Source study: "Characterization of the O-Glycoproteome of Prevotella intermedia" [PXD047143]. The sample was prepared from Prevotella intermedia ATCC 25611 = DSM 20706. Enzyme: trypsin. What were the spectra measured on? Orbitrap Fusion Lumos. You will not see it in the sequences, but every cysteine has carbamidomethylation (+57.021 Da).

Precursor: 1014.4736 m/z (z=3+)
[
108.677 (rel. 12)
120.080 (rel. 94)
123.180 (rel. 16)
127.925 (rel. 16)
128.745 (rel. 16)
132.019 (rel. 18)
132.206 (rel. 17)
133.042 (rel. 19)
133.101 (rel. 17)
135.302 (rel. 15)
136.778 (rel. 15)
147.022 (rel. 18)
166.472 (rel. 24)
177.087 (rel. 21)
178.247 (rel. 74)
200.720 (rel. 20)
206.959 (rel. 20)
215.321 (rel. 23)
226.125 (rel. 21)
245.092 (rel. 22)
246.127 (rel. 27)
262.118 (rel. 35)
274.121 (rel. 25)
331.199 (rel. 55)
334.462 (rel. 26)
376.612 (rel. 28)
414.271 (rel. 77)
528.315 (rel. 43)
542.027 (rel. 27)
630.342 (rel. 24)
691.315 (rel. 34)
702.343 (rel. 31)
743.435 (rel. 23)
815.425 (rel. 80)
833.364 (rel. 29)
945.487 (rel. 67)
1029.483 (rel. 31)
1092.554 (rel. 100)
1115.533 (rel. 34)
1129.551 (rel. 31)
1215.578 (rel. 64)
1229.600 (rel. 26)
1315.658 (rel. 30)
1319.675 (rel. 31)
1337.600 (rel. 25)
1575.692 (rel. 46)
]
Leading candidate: RIEDSTLGQDSEEDFGGLFSDIDLASPK [0.90]
Calculated monoisotopic mass: 3040.4149 Da; Explained intensity: 40%; Precursor neutral mass: 3040.399 Da
Interpreted peaks: 120.080 (imm(F)) | 262.118 (internal-FGG) | 331.199 (y3) | 630.342 (y6) | 702.343 (b6) | 743.435 (y7) | 815.425 (b7) | 945.487 (y9) | 1092.554 (y10) | 1115.533 (b10) | 1319.675 (y13) | 1575.692 (b14)